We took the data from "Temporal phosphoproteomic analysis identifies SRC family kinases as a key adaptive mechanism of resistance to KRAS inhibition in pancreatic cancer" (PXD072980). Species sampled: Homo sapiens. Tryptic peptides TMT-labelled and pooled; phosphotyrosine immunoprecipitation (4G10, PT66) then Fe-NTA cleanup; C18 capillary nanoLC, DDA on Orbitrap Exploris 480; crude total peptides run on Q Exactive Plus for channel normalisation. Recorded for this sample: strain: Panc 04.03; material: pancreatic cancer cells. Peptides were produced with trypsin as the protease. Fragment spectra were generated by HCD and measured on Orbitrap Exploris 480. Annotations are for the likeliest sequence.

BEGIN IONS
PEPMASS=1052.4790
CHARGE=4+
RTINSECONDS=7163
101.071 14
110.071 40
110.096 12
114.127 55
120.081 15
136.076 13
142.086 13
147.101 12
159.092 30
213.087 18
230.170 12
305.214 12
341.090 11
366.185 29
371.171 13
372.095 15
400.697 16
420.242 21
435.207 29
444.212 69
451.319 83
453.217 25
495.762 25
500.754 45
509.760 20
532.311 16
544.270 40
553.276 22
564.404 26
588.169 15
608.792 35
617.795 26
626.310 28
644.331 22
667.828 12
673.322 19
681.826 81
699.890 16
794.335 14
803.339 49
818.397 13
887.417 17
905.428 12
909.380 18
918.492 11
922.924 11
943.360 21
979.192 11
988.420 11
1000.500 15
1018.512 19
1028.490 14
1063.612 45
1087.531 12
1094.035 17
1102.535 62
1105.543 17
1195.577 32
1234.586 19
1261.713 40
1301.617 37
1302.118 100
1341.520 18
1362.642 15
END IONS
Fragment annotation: y1 = 451.32, y2 = 564.40, y6 = 1063.61, y6^2 = 532.31, y8 = 1261.71, y9^2 = 699.89, y16^2 = 1102.54, y17^2 = 1195.58, y19^2 = 1301.62, b1 = 420.24, b3 = 644.33, b4^2 = 366.19, b5 = 818.40, b6 = 905.43, b6^2 = 453.22, b7 = 1018.51, b7^2 = 509.76, b8 = 1105.54, b8^2 = 553.28, b9 = 1234.59, b9^2 = 617.80, b10 = 1362.64, b10^2 = 681.83, b11^2 = 803.34, b13^2 = 909.38, b5-18^2 = 400.70, b6-18 = 887.42, b6-18^2 = 444.21, b7-18 = 1000.50, b7-18^2 = 500.75, b8-18 = 1087.53, b8-18^2 = 544.27, b9-18^2 = 608.79, b11-18^2 = 794.34, internal-PD = 213.09, internal-Y[Phospho]P = 341.09, internal-QY[Phospho] = 372.10, internal-SEQY[Phospho] = 588.17, Q immonium = 101.07, H immonium = 110.07, F immonium = 120.08, Y immonium = 136.08, W immonium = 159.09, whole tag = 305.21, y19^2 isotope = 1302.12
Best match: [TMTpro]-DSHSSSLSEQY[Phospho]PDWPAEDMFDHPTPC[Carbamidomethyl]ELIK[TMTpro] - 99%
Mass error: -0.4 ppm
Intensity explained: 79%
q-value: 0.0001
Neutral mass: 4205.887 Da
Residues the ladder does not order: S2-H3, P12-D13, P15-D21, P23-T24, P25-L28